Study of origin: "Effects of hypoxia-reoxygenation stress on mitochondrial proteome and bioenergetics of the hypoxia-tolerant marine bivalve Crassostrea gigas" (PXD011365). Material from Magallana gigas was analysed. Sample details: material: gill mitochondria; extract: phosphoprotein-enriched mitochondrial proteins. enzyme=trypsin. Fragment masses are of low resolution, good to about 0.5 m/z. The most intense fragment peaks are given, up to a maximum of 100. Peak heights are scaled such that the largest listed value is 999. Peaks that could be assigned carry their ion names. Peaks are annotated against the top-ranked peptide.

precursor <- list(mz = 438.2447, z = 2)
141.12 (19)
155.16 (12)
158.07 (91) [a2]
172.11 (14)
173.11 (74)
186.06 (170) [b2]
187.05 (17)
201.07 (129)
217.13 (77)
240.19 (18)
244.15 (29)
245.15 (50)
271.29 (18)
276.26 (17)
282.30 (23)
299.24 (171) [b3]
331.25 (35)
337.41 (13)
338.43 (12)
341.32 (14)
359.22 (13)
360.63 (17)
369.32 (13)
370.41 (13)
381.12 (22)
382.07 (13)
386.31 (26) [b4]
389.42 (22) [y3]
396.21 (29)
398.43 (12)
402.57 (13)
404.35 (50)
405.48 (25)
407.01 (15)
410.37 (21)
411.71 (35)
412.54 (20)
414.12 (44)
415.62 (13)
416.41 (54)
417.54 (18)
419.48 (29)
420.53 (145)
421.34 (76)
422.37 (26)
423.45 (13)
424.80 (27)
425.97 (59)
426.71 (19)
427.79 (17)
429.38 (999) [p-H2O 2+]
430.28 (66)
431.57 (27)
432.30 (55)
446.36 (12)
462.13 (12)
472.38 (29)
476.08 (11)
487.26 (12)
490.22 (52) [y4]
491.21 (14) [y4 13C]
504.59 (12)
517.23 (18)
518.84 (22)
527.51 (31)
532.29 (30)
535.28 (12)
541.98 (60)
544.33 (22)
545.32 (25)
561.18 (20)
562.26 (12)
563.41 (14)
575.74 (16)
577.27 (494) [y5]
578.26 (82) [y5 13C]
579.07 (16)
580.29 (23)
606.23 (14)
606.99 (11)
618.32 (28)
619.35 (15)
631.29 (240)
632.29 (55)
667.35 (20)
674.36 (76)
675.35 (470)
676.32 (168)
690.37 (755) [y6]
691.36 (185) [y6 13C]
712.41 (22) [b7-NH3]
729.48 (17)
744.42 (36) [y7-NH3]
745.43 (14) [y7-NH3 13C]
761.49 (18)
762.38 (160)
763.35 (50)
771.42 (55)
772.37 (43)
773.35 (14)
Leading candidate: NALSTLEK
How sure: 0.99
Competing matches: none
Formula: C37H66N10O14
Calculated monoisotopic mass: 874.4760 Da
Mass error: -1.3 ppm
Cleavages seen: 4 of 7
Precursor neutral mass: 874.475 Da